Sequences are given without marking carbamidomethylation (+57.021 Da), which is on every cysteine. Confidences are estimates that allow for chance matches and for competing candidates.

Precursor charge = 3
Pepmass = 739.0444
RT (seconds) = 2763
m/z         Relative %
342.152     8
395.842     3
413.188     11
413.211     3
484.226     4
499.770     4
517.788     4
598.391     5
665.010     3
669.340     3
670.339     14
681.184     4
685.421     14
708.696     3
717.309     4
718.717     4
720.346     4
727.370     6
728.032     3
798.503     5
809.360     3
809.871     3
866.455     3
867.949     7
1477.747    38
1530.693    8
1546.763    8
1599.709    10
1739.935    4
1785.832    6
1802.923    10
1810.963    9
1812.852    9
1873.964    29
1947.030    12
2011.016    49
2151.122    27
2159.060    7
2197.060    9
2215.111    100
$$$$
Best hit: GFHAAGKPLAM(ox)CCISPVLAAK, probability 90%
Modifications: oxidation on M11
Molecular formula: C97H159N27O26S3
Mass error: +0.1 ppm
Bond coverage: 8 of 20
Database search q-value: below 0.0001
Precursor neutral mass: 2214.111 Da
Fragment assignments: 2215.111 [prec] | 2011.016 [y19] | 1873.964 [y18] | 685.421 [y7] | 1947.030 [y19-CH4SO] | 413.188 [b4] | 1802.923 [y17] | 1599.709 [b15-H2O] | 342.152 [b3] | 1546.763 [y14] | 1530.693 [b14] | 798.503 [y8] | 598.391 [y6] | 484.226 [b5] | 669.340 [b7] | 809.360 [b15++] | 866.455 [y16++]

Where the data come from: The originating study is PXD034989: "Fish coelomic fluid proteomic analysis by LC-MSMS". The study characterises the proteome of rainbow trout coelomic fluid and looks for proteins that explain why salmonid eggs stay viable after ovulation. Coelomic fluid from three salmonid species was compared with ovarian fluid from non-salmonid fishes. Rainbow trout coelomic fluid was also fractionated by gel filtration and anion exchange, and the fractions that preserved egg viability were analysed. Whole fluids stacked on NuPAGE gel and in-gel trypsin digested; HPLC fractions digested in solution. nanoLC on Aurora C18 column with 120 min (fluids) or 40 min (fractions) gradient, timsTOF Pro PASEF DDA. Peptides were produced with trypsin as the protease. Instrument of acquisition: timsTOF Pro.